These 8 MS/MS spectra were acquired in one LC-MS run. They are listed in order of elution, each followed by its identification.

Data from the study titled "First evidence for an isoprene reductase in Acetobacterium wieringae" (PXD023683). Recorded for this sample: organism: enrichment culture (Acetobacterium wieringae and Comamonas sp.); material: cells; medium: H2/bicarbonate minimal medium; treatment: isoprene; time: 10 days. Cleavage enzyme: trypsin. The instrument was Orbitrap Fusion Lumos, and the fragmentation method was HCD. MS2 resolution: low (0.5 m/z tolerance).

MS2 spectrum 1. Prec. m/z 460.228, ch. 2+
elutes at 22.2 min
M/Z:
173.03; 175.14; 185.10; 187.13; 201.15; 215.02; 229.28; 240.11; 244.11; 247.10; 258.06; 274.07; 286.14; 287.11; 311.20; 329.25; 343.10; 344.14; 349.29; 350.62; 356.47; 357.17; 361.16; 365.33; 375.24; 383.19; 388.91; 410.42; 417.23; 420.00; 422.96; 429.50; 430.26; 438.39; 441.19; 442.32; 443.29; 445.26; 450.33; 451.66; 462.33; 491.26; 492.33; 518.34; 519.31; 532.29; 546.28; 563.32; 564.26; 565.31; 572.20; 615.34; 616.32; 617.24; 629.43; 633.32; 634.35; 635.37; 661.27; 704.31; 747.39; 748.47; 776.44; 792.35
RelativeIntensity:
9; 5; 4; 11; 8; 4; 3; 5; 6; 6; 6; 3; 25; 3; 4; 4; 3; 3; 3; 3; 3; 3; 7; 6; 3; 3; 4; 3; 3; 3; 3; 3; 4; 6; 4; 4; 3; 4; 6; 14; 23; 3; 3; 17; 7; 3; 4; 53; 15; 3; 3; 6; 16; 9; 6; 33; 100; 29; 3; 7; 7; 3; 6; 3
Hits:
- GDIATTGER 0.99
Modified residues: none | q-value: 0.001 | Neutral mass: 918.441 Da | Order not shown by the fragments: G1-D2
What each peak is: 173.03 [b2], 175.14 [y1], 258.06 [a3], 286.14 [b3], 357.17 [b4], 361.16 [y3], 445.26 [y4-NH3], 462.33 [y4], 546.28 [y5-NH3], 563.32 [y5], 564.26 [y5 M+1], 616.32 [b7], 634.35 [y6], 635.37 [y6 M+1], 747.39 [y7], 748.47 [y7 M+1]

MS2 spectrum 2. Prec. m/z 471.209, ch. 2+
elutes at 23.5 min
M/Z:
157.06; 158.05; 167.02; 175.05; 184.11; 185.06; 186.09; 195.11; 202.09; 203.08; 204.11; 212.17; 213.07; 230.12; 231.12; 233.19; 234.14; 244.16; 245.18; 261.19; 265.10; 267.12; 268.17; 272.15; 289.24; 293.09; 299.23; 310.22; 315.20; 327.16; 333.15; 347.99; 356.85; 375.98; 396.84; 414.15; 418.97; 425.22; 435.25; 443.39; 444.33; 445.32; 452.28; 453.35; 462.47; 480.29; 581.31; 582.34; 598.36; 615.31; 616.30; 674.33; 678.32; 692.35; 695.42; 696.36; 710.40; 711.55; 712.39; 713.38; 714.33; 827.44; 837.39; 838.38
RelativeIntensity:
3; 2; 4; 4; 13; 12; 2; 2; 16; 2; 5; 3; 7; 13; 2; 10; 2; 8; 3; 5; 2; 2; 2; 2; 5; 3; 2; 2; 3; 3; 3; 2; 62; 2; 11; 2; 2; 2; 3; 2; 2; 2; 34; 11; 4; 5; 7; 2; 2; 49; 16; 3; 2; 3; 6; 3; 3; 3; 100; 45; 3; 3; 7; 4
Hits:
- NDPYYNR 0.99
Modified residues: none | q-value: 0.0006 | Neutral mass: 940.403 Da | Order not shown by the fragments: N6-R7
What each peak is: 202.09 [a2], 212.17 [b2-H2O], 213.07 [b2-NH3], 230.12 [b2], 272.15 [y2-NH3], 289.24 [y2], 299.23 [a3], 310.22 [b3-NH3], 327.16 [b3], 356.85 [y5²⁺], 435.25 [y3-NH3], 452.28 [y3], 453.35 [y3 M+1], 598.36 [y4-NH3], 615.31 [y4], 616.30 [y4 M+1], 695.42 [y5-NH3], 696.36 [y5-NH3 M+1], 712.39 [y5], 713.38 [y5 M+1], 827.44 [y6]

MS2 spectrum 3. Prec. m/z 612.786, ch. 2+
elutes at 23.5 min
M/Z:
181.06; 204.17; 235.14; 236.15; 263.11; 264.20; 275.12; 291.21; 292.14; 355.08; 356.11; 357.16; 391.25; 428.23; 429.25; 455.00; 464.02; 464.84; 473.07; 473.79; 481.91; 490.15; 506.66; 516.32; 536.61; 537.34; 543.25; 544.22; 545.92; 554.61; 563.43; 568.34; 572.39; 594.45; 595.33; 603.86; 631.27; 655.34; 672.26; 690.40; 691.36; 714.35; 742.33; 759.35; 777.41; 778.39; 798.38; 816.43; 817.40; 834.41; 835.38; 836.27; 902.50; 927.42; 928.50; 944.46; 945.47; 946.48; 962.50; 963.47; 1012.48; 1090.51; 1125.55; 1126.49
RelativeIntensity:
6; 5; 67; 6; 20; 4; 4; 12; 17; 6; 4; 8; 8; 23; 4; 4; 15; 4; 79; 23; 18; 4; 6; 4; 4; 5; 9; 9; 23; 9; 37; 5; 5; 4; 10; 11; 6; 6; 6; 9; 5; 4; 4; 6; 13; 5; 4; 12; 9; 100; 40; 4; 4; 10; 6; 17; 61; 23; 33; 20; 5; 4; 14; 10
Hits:
- VYQGSFDHSGK 0.99
Modified residues: none | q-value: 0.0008 | Neutral mass: 1223.557 Da | Order not shown by the fragments: G10-K11
What each peak is: 204.17 [y2], 235.14 [a2], 263.11 [b2], 291.21 [y3], 391.25 [b3], 428.23 [y4], 429.25 [y4 M+1], 481.91 [y9²⁺], 543.25 [y5], 563.43 [y10²⁺], 603.86 [parent-H2O²⁺], 672.26 [y6-H2O], 690.40 [y6], 691.36 [y6 M+1], 759.35 [y7-H2O], 777.41 [y7], 778.39 [y7 M+1], 816.43 [y8-H2O], 834.41 [y8], 835.38 [y8 M+1], 944.46 [y9-H2O], 945.47 [y9-NH3], 946.48 [y9-NH3 M+1], 962.50 [y9], 963.47 [y9 M+1], 1125.55 [y10], 1126.49 [y10 M+1]

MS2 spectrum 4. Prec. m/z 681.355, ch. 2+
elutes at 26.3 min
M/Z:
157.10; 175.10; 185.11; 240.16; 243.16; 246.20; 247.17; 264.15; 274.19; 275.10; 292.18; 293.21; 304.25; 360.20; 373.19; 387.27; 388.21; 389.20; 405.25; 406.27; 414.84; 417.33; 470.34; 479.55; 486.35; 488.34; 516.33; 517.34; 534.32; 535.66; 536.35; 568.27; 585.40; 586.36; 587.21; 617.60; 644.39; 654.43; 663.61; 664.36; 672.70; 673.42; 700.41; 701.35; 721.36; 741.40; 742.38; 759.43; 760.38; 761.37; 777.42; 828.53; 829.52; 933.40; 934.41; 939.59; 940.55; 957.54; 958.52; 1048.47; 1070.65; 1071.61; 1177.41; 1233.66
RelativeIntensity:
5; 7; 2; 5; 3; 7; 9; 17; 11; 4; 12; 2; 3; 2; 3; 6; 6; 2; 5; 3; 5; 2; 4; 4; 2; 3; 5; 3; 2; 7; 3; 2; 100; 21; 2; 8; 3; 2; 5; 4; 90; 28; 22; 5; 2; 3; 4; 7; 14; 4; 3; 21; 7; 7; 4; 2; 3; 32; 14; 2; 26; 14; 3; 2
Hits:
- QYIEKDPALER 0.99
Modified residues: none | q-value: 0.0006 | Neutral mass: 1360.695 Da | Order not shown by the fragments: none
What each peak is: 157.10 [y1-H2O], 175.10 [y1], 264.15 [a2], 274.19 [b2-H2O], 292.18 [b2], 304.25 [y2], 387.27 [b3-H2O], 388.21 [b3-NH3], 389.20 [b3-NH3 M+1], 405.25 [b3], 414.84 [y7²⁺], 417.33 [y3], 488.34 [y4], 516.33 [b4-H2O], 534.32 [b4], 568.27 [y5-NH3], 585.40 [y5], 586.36 [y5 M+1], 644.39 [b5-H2O], 672.70 [parent-H2O²⁺], 700.41 [y6], 701.35 [y6 M+1], 759.43 [b6-H2O], 760.38 [b6-NH3], 761.37 [b6-NH3 M+1], 777.42 [b6], 828.53 [y7], 829.52 [y7 M+1], 939.59 [y8-H2O], 940.55 [y8-NH3], 957.54 [y8], 958.52 [y8 M+1], 1070.65 [y9], 1071.61 [y9 M+1], 1233.66 [y10]

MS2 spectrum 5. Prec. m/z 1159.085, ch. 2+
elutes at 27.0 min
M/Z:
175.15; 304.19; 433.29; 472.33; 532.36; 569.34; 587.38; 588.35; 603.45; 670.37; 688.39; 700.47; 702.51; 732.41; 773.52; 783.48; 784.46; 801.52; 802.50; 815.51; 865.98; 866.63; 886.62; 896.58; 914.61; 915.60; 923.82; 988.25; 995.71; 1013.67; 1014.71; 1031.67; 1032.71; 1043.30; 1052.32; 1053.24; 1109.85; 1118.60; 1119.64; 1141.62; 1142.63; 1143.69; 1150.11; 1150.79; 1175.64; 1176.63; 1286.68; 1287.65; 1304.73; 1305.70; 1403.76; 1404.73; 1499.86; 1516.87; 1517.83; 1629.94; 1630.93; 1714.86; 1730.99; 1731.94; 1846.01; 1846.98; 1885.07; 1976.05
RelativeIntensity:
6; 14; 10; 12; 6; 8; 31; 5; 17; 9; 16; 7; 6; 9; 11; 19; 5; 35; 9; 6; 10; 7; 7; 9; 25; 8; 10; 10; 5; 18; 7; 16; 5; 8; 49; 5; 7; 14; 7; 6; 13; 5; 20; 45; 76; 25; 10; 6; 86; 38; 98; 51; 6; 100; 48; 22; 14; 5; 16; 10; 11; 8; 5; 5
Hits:
- VDKEDTIIVEGSGNKEAVEER 0.99
Modified residues: none | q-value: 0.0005 | Neutral mass: 2316.155 Da | Order not shown by the fragments: G13-K15
What each peak is: 175.15 [y1], 304.19 [y2], 433.29 [y3], 472.33 [b4], 532.36 [y4], 569.34 [b5-H2O], 587.38 [b5], 603.45 [y5], 670.37 [b6-H2O], 688.39 [b6], 702.51 [y13²⁺], 732.41 [y6], 773.52 [a7], 783.48 [b7-H2O], 801.52 [b7], 802.50 [b7 M+1], 815.51 [y15²⁺], 865.98 [y16²⁺], 886.62 [a8], 896.58 [b8-H2O], 914.61 [b8], 915.60 [b8 M+1], 923.82 [y17²⁺], 988.25 [y18²⁺], 995.71 [b9-H2O], 1013.67 [b9], 1014.71 [b9 M+1], 1031.67 [y9], 1032.71 [y9 M+1], 1043.30 [y19-H2O²⁺], 1052.32 [y19²⁺], 1109.85 [y20²⁺], 1118.60 [y10], 1119.64 [y10 M+1], 1142.63 [b10], 1143.69 [b10 M+1], 1150.11 [parent-H2O²⁺], 1175.64 [y11], 1176.63 [y11 M+1], 1286.68 [b12 or y12-H2O], 1304.73 [y12], 1305.70 [y12 M+1], 1403.76 [y13], 1404.73 [y13 M+1], 1499.86 [y14-NH3], 1516.87 [y14], 1517.83 [y14 M+1], 1629.94 [y15], 1630.93 [y15 M+1], 1714.86 [b16], 1730.99 [y16], 1731.94 [y16 M+1], 1846.01 [y17], 1846.98 [y17 M+1], 1885.07 [b18]

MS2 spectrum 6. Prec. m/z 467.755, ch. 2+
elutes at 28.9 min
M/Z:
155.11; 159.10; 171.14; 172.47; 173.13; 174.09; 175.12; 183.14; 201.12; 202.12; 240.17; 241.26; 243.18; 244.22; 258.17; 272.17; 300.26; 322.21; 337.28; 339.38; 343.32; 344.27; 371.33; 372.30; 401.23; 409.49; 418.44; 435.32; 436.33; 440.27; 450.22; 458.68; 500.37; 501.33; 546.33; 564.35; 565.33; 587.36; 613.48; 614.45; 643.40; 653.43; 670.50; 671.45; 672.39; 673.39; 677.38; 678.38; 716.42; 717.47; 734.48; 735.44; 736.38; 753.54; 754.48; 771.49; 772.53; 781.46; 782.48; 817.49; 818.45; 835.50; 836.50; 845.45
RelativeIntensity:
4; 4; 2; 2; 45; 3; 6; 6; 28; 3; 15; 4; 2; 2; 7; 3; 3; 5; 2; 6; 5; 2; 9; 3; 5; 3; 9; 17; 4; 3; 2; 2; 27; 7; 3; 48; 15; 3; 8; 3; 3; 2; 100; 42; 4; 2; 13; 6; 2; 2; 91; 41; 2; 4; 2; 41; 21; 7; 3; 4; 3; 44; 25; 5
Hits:
- VTGIELM(ox)R 0.99
Modified residues: oxidation on M7 | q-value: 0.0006 | Neutral mass: 933.495 Da | Order not shown by the fragments: none
What each peak is: 173.13 [a2], 175.12 [y1], 183.14 [b2-H2O], 201.12 [b2], 240.17 [b3-H2O], 258.17 [b3], 322.21 [y2], 343.32 [a4], 371.33 [b4], 372.30 [b4 M+1], 418.44 [y7²⁺], 435.32 [y3], 436.33 [y3 M+1], 500.37 [b5], 501.33 [b5 M+1], 546.33 [y4-H2O], 564.35 [y4], 565.33 [y4 M+1], 613.48 [b6], 614.45 [b6 M+1], 677.38 [y5], 678.38 [y5 M+1], 716.42 [y6-H2O], 717.47 [y6-NH3], 734.48 [y6], 735.44 [y6 M+1], 817.49 [y7-H2O], 835.50 [y7], 836.50 [y7 M+1]

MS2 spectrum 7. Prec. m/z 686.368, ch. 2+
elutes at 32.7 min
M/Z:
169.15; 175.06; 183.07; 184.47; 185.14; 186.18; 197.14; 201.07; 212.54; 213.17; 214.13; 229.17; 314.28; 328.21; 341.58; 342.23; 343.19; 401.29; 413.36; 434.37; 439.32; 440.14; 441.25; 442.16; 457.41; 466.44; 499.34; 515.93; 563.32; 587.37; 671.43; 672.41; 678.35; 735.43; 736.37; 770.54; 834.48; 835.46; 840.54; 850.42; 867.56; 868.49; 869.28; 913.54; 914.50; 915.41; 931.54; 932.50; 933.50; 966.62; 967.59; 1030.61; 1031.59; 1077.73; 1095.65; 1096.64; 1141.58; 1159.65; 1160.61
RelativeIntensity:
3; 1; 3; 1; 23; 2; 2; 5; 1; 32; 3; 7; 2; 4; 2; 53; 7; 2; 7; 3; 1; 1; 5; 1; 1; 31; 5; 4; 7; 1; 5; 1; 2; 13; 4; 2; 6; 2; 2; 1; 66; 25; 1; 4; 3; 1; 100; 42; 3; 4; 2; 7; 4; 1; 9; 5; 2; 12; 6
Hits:
- IVEVPVGDAM(ox)IGR 0.99
Modified residues: oxidation on M10 | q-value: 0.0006 | Neutral mass: 1370.721 Da | Order not shown by the fragments: I1-V2, G7-D8, A9-R13
What each peak is: 185.14 [a2], 213.17 [b2], 314.28 [a3], 328.21 [y3-NH3], 342.23 [b3], 413.36 [a4], 441.25 [b4], 442.16 [b4 M+1], 466.44 [y9²⁺], 515.93 [y10²⁺], 563.32 [y5], 735.43 [y7], 736.37 [y7 M+1], 834.48 [y8], 835.46 [y8 M+1], 913.54 [y9-H2O], 931.54 [y9], 932.50 [y9 M+1], 1030.61 [y10], 1031.59 [y10 M+1], 1141.58 [y11-H2O], 1159.65 [y11], 1160.61 [y11 M+1]

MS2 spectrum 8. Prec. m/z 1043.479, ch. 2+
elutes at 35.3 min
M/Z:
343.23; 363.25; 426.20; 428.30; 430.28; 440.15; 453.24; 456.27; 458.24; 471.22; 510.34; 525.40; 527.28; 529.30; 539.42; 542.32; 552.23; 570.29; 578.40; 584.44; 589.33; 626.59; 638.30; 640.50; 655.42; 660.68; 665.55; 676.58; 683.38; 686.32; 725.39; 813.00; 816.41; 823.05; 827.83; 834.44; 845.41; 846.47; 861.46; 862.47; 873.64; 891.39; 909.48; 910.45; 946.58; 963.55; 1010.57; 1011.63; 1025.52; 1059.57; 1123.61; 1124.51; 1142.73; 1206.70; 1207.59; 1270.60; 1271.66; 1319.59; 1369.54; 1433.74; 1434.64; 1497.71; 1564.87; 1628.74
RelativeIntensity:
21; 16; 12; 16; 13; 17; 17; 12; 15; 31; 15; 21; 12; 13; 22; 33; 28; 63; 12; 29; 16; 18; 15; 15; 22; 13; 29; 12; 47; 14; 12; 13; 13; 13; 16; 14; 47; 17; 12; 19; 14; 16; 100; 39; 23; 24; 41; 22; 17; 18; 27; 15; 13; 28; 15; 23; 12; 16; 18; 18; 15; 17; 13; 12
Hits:
- SEAGLMNLM(ox)LTPSM(ox)NTSEK 0.99
Modified residues: oxidation on M9 and oxidation on M14 | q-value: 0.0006 | Neutral mass: 2084.943 Da | Order not shown by the fragments: S1-L5, N7-L8, P12-S13, N15-T16, S17-K19
What each peak is: 363.25 [y3], 430.28 [a5], 458.24 [b5], 578.40 [y5], 589.33 [b6], 683.38 [y12-H2O²⁺], 686.32 [b7-NH3], 725.39 [y6], 816.41 [b8], 909.48 [y8], 910.45 [y8 M+1], 963.55 [b9], 1010.57 [y9], 1011.63 [y9 M+1], 1059.57 [b10-NH3], 1123.61 [y10], 1124.51 [y10 M+1], 1270.60 [y11], 1271.66 [y11 M+1], 1497.71 [y13], 1628.74 [y14]